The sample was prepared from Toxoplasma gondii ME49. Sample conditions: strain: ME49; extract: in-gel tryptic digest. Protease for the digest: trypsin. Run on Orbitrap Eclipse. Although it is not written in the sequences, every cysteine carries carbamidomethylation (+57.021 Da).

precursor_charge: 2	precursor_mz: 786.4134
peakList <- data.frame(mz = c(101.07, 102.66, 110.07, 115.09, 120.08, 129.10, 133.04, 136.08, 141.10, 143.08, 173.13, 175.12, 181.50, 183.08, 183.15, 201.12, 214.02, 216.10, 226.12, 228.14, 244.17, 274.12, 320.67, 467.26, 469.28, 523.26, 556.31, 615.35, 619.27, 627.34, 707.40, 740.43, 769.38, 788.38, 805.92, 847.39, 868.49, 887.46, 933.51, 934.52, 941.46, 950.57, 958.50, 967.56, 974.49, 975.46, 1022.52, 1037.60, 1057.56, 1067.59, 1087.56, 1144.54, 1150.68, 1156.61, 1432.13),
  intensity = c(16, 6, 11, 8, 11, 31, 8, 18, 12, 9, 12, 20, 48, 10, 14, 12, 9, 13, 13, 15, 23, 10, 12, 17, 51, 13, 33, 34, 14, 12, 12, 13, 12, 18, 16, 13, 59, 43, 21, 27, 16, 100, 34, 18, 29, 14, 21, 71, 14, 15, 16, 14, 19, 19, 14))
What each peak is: y10 (950.57), y11 (1037.60), y5 (469.28), y6 (556.31), y1-H2O (129.10), y2 (244.17), y12 (1150.68), y8 (740.43), y7 (627.34), immonium C(cam) (133.04)
Assignment: SSSCLSPLLASPGAPK (high)
Explained intensity: 31%
Backbone bonds with an ion: 8 of 15
From protein: Uncharacterized protein (TGME49_270750, S8GIW8)
Stretches of unproven order: S1-C4, P7-L8, P12-A14, P15-K16